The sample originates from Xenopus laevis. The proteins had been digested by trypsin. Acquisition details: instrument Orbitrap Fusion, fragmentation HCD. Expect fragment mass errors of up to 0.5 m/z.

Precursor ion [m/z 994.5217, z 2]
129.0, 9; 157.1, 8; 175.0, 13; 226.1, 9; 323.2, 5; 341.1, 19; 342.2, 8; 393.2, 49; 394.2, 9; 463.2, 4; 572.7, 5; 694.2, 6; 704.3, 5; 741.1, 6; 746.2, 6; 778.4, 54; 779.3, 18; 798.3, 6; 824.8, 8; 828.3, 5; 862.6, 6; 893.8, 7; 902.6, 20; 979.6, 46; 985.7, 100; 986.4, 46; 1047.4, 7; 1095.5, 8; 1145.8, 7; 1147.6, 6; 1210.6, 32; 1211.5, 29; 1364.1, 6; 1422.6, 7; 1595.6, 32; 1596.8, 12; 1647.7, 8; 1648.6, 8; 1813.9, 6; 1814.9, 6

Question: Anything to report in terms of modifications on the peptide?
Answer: None.

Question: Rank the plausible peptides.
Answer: SPRPQPDKLQFSVDAFR
Confidence in the match: very strong
Other candidates: none close

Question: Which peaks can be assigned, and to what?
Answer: {"y1": 175.0, "b3-H2O": 323.2, "b3": 341.1, "y3": 393.2, "y3 isotope": 394.2, "y6": 694.2, "b13++": 741.1, "b7": 778.4, "b7 isotope": 779.3, "b14++": 798.3, "y14++ or b15-H2O++": 824.8, "y15++": 902.6, "prec-H2O++": 985.7, "prec-NH3++": 986.4, "b10": 1147.6, "y10": 1210.6, "y10 isotope": 1211.5, "y12": 1422.6, "b14": 1595.6, "b14 isotope": 1596.8, "y14": 1647.7, "y14 isotope": 1648.6, "b16": 1813.9, "b16 isotope": 1814.9}

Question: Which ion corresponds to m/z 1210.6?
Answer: Ion y10 is the peak at m/z 1210.6: the last 10 residues (KLQFSVDAFR), charge 1+.

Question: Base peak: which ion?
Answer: That peak, m/z 985.7, is prec-H2O++: the whole peptide after loss of water.

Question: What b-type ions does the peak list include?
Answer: b3, b7, b10, b13, b14 and b16.